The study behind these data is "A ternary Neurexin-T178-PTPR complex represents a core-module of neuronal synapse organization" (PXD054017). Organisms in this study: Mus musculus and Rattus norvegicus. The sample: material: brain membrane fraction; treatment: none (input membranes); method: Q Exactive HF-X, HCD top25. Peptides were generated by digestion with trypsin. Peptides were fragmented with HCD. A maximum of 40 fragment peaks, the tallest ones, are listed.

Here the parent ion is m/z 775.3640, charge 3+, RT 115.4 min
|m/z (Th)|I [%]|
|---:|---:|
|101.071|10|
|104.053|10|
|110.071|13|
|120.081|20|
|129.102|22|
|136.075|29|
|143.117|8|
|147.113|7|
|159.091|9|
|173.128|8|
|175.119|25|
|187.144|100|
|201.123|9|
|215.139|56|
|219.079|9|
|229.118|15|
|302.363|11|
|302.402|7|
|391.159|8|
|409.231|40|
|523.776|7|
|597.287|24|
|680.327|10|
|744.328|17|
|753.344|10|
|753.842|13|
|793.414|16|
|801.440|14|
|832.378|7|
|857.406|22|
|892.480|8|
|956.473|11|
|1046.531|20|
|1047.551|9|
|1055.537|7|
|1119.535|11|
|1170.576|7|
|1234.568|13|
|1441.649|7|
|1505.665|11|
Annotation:
* 175.119 = y1 +R
* 409.231 = y3 +PH
* 597.287 = y5 +GM
* 744.328 = y6 +M(ox)
* 857.406 = y7 +I
* 956.473 = y8 +V
* 1119.535 = y9 +Y
* 1234.568 = y10 +D
* 1505.665 = y13 +N(deam)GV
* 753.344 = y13 2+
* 832.378 = y15 2+ +SA
* 215.139 = b2 +TI
* 680.327 = y6-CH4SO
* 793.414 = y7-CH4SO
* 892.480 = y8-CH4SO
* 1055.537 = y9-CH4SO
* 1170.576 = y10-CH4SO
* 187.144 = a2
* 201.123 = ID-CO internal
* 219.079 = MS internal
* 229.118 = ID internal
* 104.053 = M immonium
* 110.071 = H immonium
* 136.075 = Y immonium
* 753.842 = y13 2+ iso1
Peptide: TIIDMSSAN(deam)GVDYVIM(ox)GMPHR
Chance of being right: 30%
Neutral mass: 2323.070 Da